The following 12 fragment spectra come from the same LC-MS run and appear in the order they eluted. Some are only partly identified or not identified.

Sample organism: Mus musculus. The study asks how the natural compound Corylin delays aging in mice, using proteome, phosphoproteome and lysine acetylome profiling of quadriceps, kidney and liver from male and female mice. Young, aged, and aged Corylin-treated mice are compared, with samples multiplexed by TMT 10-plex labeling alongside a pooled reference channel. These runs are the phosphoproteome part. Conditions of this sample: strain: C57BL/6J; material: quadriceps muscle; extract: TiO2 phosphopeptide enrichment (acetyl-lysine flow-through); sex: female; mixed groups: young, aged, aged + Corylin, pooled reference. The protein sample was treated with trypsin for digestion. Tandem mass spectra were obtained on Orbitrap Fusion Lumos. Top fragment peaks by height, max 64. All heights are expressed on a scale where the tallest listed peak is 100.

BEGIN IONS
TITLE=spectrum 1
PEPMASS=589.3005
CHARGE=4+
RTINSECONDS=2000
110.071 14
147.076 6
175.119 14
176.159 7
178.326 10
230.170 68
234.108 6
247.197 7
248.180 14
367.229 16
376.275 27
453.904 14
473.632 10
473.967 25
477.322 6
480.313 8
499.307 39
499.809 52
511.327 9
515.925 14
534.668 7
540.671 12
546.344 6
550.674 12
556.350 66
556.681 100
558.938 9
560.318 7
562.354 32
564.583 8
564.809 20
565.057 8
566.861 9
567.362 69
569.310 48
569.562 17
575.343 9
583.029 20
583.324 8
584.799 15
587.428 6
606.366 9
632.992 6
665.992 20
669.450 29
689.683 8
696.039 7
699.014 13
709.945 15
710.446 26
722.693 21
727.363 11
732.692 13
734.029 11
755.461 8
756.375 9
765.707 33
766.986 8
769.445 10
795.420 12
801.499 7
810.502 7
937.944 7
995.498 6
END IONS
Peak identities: y1 +R (175.119), y8+++ (453.904), y10+++ +AD (515.925), y11+++ +E (558.938), y13++ +AE (937.944), b1 +(+229.16)-H (367.229), b2 +I (480.313), b7 (995.498), b14+++ (727.363), prec-H3PO4++++ (564.809), prec-H2O++++ (584.799), immonium H (110.071), whole tag (230.170), prec-H3PO4++++ isotope (565.057)
Suggested sequence: (+229.16)-HIAEEADRK(+229.16)Y(+79.97)EEVAR
Estimated confidence: 90%
Intensity explained: 19%
Cleavages seen: 6 of 14
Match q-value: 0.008

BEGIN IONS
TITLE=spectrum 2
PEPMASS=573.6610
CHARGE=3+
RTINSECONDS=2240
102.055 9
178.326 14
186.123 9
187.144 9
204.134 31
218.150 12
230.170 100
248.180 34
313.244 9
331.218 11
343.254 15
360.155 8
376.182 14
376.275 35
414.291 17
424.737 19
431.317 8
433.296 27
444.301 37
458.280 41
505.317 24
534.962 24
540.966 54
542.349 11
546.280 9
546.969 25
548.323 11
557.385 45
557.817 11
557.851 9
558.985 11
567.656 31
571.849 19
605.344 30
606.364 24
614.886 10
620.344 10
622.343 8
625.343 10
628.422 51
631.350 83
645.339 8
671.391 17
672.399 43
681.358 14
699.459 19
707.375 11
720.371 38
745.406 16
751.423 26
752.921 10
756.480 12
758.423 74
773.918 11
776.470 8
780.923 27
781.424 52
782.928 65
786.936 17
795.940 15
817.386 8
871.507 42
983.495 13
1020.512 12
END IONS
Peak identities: y1 +K(+229.16) (376.275), y2 +E (505.317), y3 +T (606.364), y5 +GI (776.470), y9++ (631.350), b1 +(+229.16)-L (343.254), b2 +D (458.280), y9-H2O++ (622.343), b7-NH3 (983.495), prec-H2O+++ (567.656), immonium E (102.055), whole tag (230.170)
Suggested sequence: (+229.16)-LDEREAGITEK(+229.16)
Estimated confidence: 99%
Intensity explained: 26%
Cleavages seen: 6 of 10
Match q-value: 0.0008
Taxon: Mus musculus

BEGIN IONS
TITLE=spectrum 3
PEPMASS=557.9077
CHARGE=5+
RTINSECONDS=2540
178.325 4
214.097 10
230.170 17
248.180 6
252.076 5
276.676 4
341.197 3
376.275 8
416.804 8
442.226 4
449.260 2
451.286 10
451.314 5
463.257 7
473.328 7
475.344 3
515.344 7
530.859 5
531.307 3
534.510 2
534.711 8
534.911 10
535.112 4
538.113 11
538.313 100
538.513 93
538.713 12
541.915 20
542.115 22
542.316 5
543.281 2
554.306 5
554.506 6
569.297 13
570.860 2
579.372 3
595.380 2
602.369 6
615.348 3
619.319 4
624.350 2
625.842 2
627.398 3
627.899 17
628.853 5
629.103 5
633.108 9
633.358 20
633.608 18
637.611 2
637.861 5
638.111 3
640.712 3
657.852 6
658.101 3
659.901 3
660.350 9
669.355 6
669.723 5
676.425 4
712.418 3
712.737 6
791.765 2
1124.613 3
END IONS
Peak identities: y1 +K(+229.16) (376.275), y2 +V (475.344), y3++ +K(+229.16) (416.804), y5++ +LD (530.859), y6++ +E (595.380), y7++ +E (659.901), y9+++ +K(+229.16)E (602.369), y10+++ +D (640.712), y11+++ +S (669.723), y12+++ +E (712.737), b3-H3PO4++ (276.676), b4-H3PO4++ (341.197), b6-H3PO4++ (442.226), prec-H3PO4^5 (538.313), prec-H2O^5 (554.306), prec-NH3^5 (554.506), whole tag (230.170), prec-H3PO4^5 isotope (538.513), prec-H3PO4^5 2nd isotope (538.713)
Suggested sequence: (+229.16)-RPS(+79.97)ESDK(+229.16)EEELDK(+229.16)VK(+229.16)
Estimated confidence: 95%
Intensity explained: 49%
Cleavages seen: 10 of 14
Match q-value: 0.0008
Taxon: Mus musculus

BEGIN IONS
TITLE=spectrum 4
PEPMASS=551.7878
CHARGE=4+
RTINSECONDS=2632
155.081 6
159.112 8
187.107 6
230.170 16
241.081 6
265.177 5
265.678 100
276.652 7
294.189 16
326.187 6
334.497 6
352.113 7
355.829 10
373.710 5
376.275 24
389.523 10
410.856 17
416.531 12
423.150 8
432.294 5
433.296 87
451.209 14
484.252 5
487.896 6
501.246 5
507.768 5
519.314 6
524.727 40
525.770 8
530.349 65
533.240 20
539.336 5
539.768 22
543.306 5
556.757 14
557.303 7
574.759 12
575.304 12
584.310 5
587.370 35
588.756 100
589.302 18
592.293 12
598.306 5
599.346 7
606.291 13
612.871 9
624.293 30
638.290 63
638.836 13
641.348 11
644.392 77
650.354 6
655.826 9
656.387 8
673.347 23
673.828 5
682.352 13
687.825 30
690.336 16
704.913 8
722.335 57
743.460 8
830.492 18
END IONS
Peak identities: y1 +K(+229.16) (376.275), y2 +G (433.296), y3 +P (530.349), y3++ (265.678), y4 +G (587.370), y4++ (294.189), y5 +G (644.392), y6 +V (743.460), y7 +S (830.492), b6++ (451.209), b7++ +M(+15.99) (524.727), b8++ +Q (588.756), b9++ +V (638.290), b10++ +V (687.825), b4-H3PO4 (599.346), b5-H3PO4++ (373.710), b8-H3PO4++ (539.768), b9-H3PO4++ (589.302), b10-H3PO4++ (638.836), b11-H3PO4++ (682.352), b11-H2O++ (722.335), GP internal (155.081), VS-CO internal (159.112), VS internal (187.107), whole tag (230.170)
Suggested sequence: (+229.16)-S(+79.97)RGSFGM(+15.99)QVVSVGGPGK(+229.16)
Estimated confidence: 55%
Not ruled out: (+229.16)-SRGS(+79.97)FGM(+15.99)QVVSVGGPGK(+229.16) (prob. 45%)
Taxon: Mus musculus

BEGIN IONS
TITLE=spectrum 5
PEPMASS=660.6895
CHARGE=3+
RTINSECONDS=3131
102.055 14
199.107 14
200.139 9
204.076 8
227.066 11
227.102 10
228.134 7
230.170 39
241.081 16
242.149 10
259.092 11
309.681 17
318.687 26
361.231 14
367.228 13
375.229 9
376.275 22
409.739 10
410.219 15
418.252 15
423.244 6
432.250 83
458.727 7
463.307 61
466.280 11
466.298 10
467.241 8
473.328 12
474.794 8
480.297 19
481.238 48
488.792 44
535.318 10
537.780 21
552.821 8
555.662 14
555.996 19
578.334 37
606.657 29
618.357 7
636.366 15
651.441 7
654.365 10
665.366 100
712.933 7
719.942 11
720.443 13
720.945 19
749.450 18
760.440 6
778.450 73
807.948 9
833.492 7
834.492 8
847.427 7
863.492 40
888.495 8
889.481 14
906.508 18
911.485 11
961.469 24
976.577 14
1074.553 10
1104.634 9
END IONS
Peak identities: y1 +K(+229.16) (376.275), y2 +S (463.307), y3 +D (578.334), y4 +S (665.366), y5 +L (778.450), y6 +Q (906.508), b1 +(+229.16)-H (367.228), b2 +V (466.298), b5 +S(+79.97)TL (847.427), b6 +N (961.469), b6++ (481.238), b7 +I (1074.553), b7++ (537.780), y5-H2O (760.440), y6-H2O (888.495), y6-NH3 (889.481), b3-H3PO4 (535.318), b4-H3PO4 (636.366), b4-H3PO4++ (318.687), b5-H3PO4 (749.450), b5-H3PO4++ (375.229), b6-H3PO4 (863.492), b6-H3PO4++ (432.250), b7-H3PO4 (976.577), b7-H3PO4++ (488.792), b8-H3PO4 (1104.634), b8-H3PO4++ (552.821), LN-CO internal (200.139), LN internal (228.134), IQ internal (242.149), whole tag (230.170)
Suggested sequence: (+229.16)-HVS(+79.97)TLNIQLSDSK(+229.16)
Estimated confidence: 80%
Not ruled out: (+229.16)-HVST(+79.97)LNIQLSDSK(+229.16) (prob. 20%)
Taxon: Mus musculus

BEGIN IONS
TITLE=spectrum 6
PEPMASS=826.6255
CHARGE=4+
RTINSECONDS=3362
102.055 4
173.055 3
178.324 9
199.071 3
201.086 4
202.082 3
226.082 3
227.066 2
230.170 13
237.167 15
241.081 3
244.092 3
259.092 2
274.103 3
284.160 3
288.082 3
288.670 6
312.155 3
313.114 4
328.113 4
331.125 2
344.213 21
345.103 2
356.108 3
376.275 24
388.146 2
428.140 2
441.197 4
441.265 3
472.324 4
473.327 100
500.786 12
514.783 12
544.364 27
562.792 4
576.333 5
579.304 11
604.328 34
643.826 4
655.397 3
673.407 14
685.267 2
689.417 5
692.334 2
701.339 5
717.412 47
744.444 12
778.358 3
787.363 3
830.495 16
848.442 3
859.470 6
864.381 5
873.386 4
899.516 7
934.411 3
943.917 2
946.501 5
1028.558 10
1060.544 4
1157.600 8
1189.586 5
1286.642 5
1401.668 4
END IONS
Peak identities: y1 +K(+229.16) (376.275), y2 +P (473.327), y2++ (237.167), y3 +A (544.364), y4 +E (673.407), y5 +A (744.444), y6 +D (859.470), y7 +S (946.501), y8 +N (1060.544), y9 +E (1189.586), b1 +(+229.16)-N (344.213), b2 +P (441.265), b3 +Y (604.328), b4 +L (717.412), b5 +L (830.495), y4-H2O (655.397), b6-H3PO4 (899.516), b7-H3PO4 (1028.558), b8-H3PO4 (1157.600), b9-H3PO4 (1286.642), b10-H3PO4 (1401.668), a3 (576.333), a4 (689.417), DG internal (173.055), AE internal (201.086), NS internal (202.082), EN-H2O internal (226.082), EE-H2O internal (241.081), EN internal (244.092), EE internal (259.092), DAS internal (274.103), DGD internal (288.082), ENS-H2O internal (313.114), ENS internal (331.125), DGDG internal (345.103), NSDA internal (388.146), immonium E (102.055), whole tag (230.170)
Suggested sequence: (+229.16)-NPYLLS(+79.97)EEEDGDGDASIENSDAEAPK(+229.16)
Estimated confidence: 99%
Intensity explained: 79%
Cleavages seen: 14 of 25
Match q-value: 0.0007
Taxon: Mus musculus

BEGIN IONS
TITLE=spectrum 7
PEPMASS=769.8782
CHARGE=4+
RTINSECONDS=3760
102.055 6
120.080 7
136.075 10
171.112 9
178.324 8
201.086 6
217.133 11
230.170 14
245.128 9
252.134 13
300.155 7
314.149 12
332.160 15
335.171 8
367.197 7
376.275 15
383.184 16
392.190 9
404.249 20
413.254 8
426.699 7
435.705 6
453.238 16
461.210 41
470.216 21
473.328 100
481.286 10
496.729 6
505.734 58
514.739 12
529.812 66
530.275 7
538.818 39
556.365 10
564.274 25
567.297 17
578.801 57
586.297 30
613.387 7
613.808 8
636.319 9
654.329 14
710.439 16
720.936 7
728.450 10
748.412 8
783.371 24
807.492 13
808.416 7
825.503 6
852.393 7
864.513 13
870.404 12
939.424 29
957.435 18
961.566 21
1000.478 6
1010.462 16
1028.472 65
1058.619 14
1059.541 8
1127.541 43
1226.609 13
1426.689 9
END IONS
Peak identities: y1 +K(+229.16) (376.275), y2 +P (473.328), y5 +PGT(+79.97) (808.416), y6++ +P (453.238), y8 +PG (1059.541), y8++ (530.275), y9++ +P (578.801), b3 +(+229.16)-SSY (567.297), b4 +S (654.329), b5 +E (783.371), b6 +S (870.404), b7 +S (957.435), b8 +A (1028.472), b9 +V (1127.541), b10 +V (1226.609), b12 +AE (1426.689), y3-H3PO4 (556.365), y4-H3PO4 (613.387), y5-H3PO4 (710.439), y6-H3PO4 (807.492), y6-H3PO4++ (404.249), y7-H3PO4 (864.513), y8-H3PO4 (961.566), y8-H3PO4++ (481.286), y9-H3PO4 (1058.619), y9-H3PO4++ (529.812), y10-NH3++ (613.808), b4-H2O (636.319), b6-H2O (852.393), b7-H2O (939.424), b8-H2O (1010.462), a8 (1000.478), AV internal (171.112), AE internal (201.086), PF-CO internal (217.133), PF internal (245.128), PPG internal (252.134), VAE internal (300.155), PFS-H2O internal (314.149), PFS internal (332.160), immonium E (102.055), immonium F (120.080), immonium Y (136.075), whole tag (230.170)
Suggested sequence: (+229.16)-SSYSESSAVVAEYPFSPPGPPGT(+79.97)PK(+229.16)
Estimated confidence: 99%
Intensity explained: 71%
Cleavages seen: 15 of 24
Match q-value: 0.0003
Taxon: Mus musculus

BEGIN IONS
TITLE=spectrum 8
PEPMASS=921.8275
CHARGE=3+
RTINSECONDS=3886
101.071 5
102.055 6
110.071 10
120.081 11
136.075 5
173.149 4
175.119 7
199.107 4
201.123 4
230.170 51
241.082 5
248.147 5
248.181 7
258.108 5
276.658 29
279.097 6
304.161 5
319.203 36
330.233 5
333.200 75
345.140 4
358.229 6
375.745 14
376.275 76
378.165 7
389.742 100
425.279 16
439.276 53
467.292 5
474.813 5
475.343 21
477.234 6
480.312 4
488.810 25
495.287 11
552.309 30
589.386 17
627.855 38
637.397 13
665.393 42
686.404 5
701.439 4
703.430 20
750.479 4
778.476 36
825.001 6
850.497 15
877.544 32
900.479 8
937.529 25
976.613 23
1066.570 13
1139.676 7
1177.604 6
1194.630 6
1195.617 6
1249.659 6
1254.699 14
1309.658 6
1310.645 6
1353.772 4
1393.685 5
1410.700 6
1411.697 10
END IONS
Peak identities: y1 +K(+229.16) (376.275), y2 +V (475.343), y3 +N (589.386), y4 +N (703.430), y5 +F (850.497), y6 +S (937.529), y7 +E (1066.570), y8 +Q (1194.630), y9 +D (1309.658), y10 +T (1410.700), b2 +(+229.16)-GA (358.229), b3 +H (495.287), b3++ (248.147), b4 +G (552.309), b4++ (276.658), b5 +I (665.393), b5++ (333.200), b6 +I (778.476), b6++ (389.742), b7 +V (877.544), b7++ (439.276), b8 +V (976.613), b8++ (488.810), b9 +Y (1139.676), b10 +D (1254.699), b10++ (627.855), b11 +V (1353.772), y4-NH3 (686.404), y8-NH3 (1177.604), y10-NH3 (1393.685), a2 (330.233), a3 (467.292), a5 (637.397), a6 (750.479), VT internal (201.123), QE internal (258.108), YD internal (279.097), TDQ internal (345.140), VYD internal (378.165), VVYD internal (477.234), immonium Q (101.071), immonium E (102.055), immonium H (110.071), immonium F (120.081), immonium Y (136.075), whole tag (230.170), y10 isotope (1411.697)
Suggested sequence: (+229.16)-GAHGIIVVYDVTDQESFNNVK(+229.16)
Estimated confidence: 99%
Intensity explained: 86%
Cleavages seen: 19 of 20
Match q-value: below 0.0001
Taxon: Mus musculus

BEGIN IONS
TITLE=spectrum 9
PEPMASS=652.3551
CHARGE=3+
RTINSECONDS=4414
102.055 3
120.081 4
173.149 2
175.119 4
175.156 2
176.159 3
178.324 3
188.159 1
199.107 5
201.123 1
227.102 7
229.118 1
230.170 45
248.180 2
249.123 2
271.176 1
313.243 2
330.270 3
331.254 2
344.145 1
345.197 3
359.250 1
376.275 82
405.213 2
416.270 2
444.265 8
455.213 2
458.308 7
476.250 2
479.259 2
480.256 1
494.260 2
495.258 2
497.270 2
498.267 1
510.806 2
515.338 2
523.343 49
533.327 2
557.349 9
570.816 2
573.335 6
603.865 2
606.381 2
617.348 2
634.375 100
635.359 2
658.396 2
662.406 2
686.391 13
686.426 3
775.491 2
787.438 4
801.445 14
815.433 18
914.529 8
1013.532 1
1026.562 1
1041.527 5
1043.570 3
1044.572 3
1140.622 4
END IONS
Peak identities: y1 +R (175.119), y4 +VAL (458.308), y5 +D (573.335), y7 +DL (801.445), y8 +I (914.529), y9 +E (1043.570), y10 +P (1140.622), y10++ (570.816), b1 +(+229.16)-D (345.197), b2 +V (444.265), b3 +L (557.349), b4 +E (686.391), b5 +E (815.433), b7 +PE (1041.527), y2-NH3 (271.176), a2 (416.270), a4 (658.396), a5 (787.438), a7 (1013.532), DLD internal (344.145), PEID internal (455.213), immonium E (102.055), whole tag (230.170), y9 isotope (1044.572)
Suggested sequence: (+229.16)-DVLEEPEIDLDVALR
Estimated confidence: 99%
Intensity explained: 35%
Cleavages seen: 11 of 14
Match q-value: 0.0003
Taxon: Mus musculus

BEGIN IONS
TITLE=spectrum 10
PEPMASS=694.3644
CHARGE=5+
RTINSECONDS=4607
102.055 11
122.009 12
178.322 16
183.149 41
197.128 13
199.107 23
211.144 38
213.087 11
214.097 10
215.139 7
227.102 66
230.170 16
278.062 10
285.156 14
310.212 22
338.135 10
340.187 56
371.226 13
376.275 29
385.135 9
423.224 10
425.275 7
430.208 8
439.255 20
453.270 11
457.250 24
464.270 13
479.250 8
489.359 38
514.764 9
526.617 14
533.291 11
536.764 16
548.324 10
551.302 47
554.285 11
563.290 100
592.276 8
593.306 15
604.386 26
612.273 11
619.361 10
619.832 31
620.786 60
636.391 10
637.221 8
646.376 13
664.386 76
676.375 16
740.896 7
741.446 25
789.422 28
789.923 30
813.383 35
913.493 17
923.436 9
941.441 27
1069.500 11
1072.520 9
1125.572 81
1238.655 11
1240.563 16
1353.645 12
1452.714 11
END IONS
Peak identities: y1 +K(+229.16) (376.275), y2 +L (489.359), y3 +D (604.386), y4 +H (741.446), y4++ (371.226), y6 +GD (913.493), y6++ (457.250), y7++ +D (514.764), y8 +P (1125.572), y8++ (563.290), y9 +L (1238.655), y9++ (619.832), y10++ +I (676.375), y11++ +E (740.896), y12++ +P (789.422), y12+++ (526.617), b2 +(+229.16)-YA (464.270), b3 +S (551.302), b4 +I (664.386), b5 +C(+45.99) (813.383), b6 +Q (941.441), b7 +Q (1069.500), b9 +NG (1240.563), b10 +I (1353.645), b11 +V (1452.714), y8-H2O++ (554.285), b3-H2O (533.291), b4-H2O (646.376), b6-H2O (923.436), a4 (636.391), PI-CO internal (183.149), VP internal (197.128), EP-CO internal (199.107), PI internal (211.144), PD internal (213.087), EP internal (227.102), C(+45.99)Q internal (278.062), NGI internal (285.156), IVP internal (310.212), PEI internal (340.187), PDGD internal (385.135), PIVE internal (439.255), PEIL internal (453.270), PDGDHD internal (637.221), immonium E (102.055), whole tag (230.170), y12++ isotope (789.923)
Suggested sequence: (+229.16)-YASIC(+45.99)QQNGIVPIVEPEILPDGDHDLK(+229.16)
Estimated confidence: 99%
Intensity explained: 84%
Cleavages seen: 20 of 26
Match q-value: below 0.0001

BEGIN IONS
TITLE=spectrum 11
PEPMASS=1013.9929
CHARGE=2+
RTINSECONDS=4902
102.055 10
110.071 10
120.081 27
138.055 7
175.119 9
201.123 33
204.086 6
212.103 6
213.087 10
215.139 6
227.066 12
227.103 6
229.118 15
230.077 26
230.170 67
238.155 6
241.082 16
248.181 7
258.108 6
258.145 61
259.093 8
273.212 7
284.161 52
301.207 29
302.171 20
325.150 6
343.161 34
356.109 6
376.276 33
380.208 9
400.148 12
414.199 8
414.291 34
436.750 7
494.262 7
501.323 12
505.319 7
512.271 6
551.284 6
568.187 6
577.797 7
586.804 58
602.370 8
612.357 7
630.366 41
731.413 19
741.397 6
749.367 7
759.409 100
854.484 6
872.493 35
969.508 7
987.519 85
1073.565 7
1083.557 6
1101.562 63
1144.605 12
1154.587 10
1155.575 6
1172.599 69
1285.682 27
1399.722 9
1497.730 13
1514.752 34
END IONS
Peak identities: y3 +TS(+79.97)L (400.148), b1 +(+229.16)-A (301.207), b2 +I (414.291), b3 +S (501.323), b4 +E (630.366), b5 +E (759.409), b6 +L (872.493), b7 +D (987.519), b8 +N (1101.562), b9 +A (1172.599), b10 +L (1285.682), b11 +N (1399.722), b12 +D (1514.752), y2-H3PO4 (201.123), y3-H3PO4 (302.171), b4-H2O (612.357), b5-H2O (741.397), b6-H2O (854.484), b7-H2O (969.508), b8-H2O (1083.557), b9-H2O (1154.587), b9-NH3 (1155.575), b12-NH3 (1497.730), a1 (273.212), a4 (602.370), a5 (731.413), a8 (1073.565), a9 (1144.605), IT internal (215.139), LD internal (229.118), DN internal (230.077), EE-H2O internal (241.082), EE internal (259.093), LDN internal (343.161), LDNA internal (414.199), immonium E (102.055), whole tag (230.170)
Suggested sequence: (+229.16)-AISEELDNALNDITS(+79.97)L
Estimated confidence: 65%
Not ruled out: (+229.16)-AISEELDNALNDIT(+79.97)SL (prob. 30%)
Taxon: Mus musculus

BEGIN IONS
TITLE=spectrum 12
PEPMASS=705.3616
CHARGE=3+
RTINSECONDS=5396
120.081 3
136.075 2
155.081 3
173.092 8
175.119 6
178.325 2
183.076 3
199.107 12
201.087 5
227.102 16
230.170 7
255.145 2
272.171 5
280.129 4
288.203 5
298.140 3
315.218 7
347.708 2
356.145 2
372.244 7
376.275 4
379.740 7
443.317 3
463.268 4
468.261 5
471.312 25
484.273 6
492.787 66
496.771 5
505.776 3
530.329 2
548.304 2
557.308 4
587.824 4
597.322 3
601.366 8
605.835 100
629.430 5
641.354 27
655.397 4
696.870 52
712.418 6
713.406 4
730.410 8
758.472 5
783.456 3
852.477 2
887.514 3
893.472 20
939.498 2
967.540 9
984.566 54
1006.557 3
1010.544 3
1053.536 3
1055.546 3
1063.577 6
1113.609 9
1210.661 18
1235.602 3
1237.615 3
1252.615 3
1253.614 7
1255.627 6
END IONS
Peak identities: y1 +R (175.119), y2 +L (288.203), y4 +LE (530.329), y5 +A (601.366), y6 +E (730.410), y7 +Y (893.472), y8 +I (1006.557), y9 +G (1063.577), b2 +(+229.16)-AA (372.244), b3 +V (471.312), b5 +PS (655.397), b6 +G (712.418), b7 +A (783.456), b8-H3PO4 (852.477), b10-H3PO4 (1010.544), a3 (443.317), immonium Y (136.075), whole tag (230.170)
Suggested sequence: (+229.16)-AAVPSGAS(+79.97)TGIYEALELR
Estimated confidence: 75%
Not ruled out: (+229.16)-AAVPSGAST(+79.97)GIYEALELR (prob. 25%)